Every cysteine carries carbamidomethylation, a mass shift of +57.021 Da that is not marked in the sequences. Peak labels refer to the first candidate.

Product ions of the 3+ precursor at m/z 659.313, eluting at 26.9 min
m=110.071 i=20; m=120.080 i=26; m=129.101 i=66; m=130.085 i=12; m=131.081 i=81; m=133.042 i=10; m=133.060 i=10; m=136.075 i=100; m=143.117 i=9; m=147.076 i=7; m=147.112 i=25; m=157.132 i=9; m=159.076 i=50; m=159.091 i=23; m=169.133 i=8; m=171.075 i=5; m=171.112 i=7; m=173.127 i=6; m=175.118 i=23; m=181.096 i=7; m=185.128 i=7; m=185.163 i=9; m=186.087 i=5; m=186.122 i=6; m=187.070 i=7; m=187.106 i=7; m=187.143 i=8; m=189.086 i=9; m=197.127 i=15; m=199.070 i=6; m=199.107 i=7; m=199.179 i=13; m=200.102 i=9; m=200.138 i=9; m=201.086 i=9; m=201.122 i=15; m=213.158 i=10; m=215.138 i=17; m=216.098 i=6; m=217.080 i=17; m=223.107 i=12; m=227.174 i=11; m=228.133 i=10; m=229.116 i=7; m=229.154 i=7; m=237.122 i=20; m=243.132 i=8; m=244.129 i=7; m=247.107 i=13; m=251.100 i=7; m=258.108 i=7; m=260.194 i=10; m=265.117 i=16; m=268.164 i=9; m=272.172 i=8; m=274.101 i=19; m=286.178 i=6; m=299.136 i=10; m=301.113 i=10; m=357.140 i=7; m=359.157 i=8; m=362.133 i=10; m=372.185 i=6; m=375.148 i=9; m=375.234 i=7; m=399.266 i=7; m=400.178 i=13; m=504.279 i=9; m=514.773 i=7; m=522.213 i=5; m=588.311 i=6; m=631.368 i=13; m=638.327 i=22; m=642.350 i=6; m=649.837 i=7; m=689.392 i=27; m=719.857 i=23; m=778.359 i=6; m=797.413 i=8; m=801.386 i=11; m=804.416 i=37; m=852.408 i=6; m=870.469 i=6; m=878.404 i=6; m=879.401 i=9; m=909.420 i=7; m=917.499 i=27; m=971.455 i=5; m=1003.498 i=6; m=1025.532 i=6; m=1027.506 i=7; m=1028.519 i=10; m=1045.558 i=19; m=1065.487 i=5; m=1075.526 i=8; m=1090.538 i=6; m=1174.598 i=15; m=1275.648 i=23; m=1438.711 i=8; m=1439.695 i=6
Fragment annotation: 175.118: y1, 375.234: y3, 504.279: y4, 689.392: y6, 804.416: y7, 917.499: y8, 1045.558: y9, 1174.598: y10, 1275.648: y11, 638.327: y11(2+), 1438.711: y12, 719.857: y12(2+), 801.386: y13(2+), 909.420: y15(2+), 159.076: b2, 274.101: b3, 375.148: b4, 244.129: y4-17(2+), 514.773: y9-17(2+), 357.140: b4-18, 131.081: a2, 173.127: SI-28 internal, 186.122: GK internal, 187.070: AD internal, 189.086: DT-28 internal, 199.070: DT-18 internal, 201.122: SI internal, 217.080: DT internal, 229.116: ID internal, 237.122: TY-28 internal, 247.107: TY-18 internal, 258.108: EQ internal, 265.117: TY internal, 359.157: TEQ internal, 522.213: YTEQ internal, 136.075: imm Y
Assignment: SADTYYTEQIDGKESIR - confident
Modifications: none
Chemical formula: C84H130N22O33
Calculated mass: 1974.9171 Da
Bonds covered: 13 of 16
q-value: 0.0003

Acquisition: Conditions of this sample: organism: human gut metagenome; material: feces (ex vivo cultured gut microbiota). The protease here was trypsin. Instrument: Orbitrap Exploris 480 (fragmentation by HCD).